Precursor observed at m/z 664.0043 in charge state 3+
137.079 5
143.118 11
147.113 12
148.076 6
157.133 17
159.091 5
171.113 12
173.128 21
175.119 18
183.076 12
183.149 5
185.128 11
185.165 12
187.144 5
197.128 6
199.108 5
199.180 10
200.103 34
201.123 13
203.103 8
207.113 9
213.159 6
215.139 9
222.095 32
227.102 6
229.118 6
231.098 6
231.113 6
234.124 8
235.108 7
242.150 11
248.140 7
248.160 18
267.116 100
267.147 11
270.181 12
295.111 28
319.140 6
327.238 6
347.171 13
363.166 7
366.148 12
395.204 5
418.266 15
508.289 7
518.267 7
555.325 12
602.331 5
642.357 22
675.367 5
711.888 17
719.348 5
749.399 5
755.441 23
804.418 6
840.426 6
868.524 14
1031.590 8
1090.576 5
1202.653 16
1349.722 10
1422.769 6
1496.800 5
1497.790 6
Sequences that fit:
* MYAQFFGNYLLSHGITK [99%]
PTMs: none
Mass error: +4.6 ppm
Bond coverage: 13 of 16
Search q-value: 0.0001
Protein match: Chemotaxis phosphatase CheX-like domain-containing protein (RIL182_02084, C7GDG5)
Protein positions: 1-17
Taxon: Roseburia intestinalis
Residues whose order the peaks leave open: M1-Y2, G7-N8, G14-I15
What each peak is: 147.113 [y1] | 248.160 [y2] | 418.266 [y4] | 555.325 [y5] | 642.357 [y6] | 755.441 [y7] | 868.524 [y8] | 1031.590 [y9] | 1202.653 [y11] | 1349.722 [y12] | 675.367 [y12^2] | 1496.800 [y13] | 295.111 [b2] | 366.148 [b3] | 201.123 [y4-NH3^2] | 804.418 [y14-NH3^2] | 267.116 [a2] | 143.118 [int GI-CO] | 171.113 [int GI] | 187.144 [int IT-CO] | 197.128 [int IT-H2O] | 200.103 [int AQ] | 207.113 [int YA-CO] | 215.139 [int IT] | 235.108 [int YA] | 319.140 [int FGN] | 347.171 [int AQF] | 363.166 [int YAQ] | 395.204 [int LSHG]

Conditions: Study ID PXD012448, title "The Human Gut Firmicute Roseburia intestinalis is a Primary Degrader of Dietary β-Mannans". The sample originates from Roseburia intestinalis L1-82. Conditions of this sample: strain: L1-82; genome: PRJNA30005; medium: YCFA with 0.5% glucose; time: mid-exponential phase. Proteolysis: trypsin. MS/MS on Q Exactive, fragmentation by HCD.